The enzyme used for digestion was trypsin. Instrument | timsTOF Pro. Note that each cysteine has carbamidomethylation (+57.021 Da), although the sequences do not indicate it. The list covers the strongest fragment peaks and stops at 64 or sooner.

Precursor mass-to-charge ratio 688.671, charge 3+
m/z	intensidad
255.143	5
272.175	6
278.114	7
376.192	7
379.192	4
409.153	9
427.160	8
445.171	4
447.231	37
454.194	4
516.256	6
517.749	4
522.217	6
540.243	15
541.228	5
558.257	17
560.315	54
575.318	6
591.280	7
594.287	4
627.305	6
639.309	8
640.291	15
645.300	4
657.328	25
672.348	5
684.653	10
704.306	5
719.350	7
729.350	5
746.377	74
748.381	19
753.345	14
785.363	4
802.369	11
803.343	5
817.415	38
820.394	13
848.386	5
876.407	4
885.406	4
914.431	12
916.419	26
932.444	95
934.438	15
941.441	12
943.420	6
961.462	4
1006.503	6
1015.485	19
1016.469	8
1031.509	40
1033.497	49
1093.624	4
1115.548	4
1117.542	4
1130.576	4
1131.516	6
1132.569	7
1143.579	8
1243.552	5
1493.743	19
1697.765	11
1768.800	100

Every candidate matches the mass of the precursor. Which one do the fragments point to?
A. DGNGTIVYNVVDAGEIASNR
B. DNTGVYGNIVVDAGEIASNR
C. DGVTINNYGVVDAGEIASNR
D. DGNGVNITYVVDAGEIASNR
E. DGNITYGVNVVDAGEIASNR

A fits best.

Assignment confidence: 99%
Peaks accounted for: 278.114 is int. YN, 376.192 is y3, 427.160 is b5-H2O, 445.171 is b5, 447.231 is y4, 516.256 is y10++, 540.243 is b6-H2O, 541.228 is b6-NH3, 558.257 is b6, 560.315 is y5, 639.309 is b7-H2O, 640.291 is b7-NH3, 657.328 is b7, 729.350 is y7-NH3, 746.377 is y7, 802.369 is b8-H2O, 803.343 is b8-NH3, 817.415 is y8, 820.394 is b8, 914.431 is y9-H2O, 916.419 is b9-H2O, 932.444 is y9, 934.438 is b9, 1015.485 is b10-H2O, 1016.469 is b10-NH3, 1031.509 is y10, 1033.497 is b10, 1115.548 is b11-NH3, 1130.576 is y11, 1132.569 is b11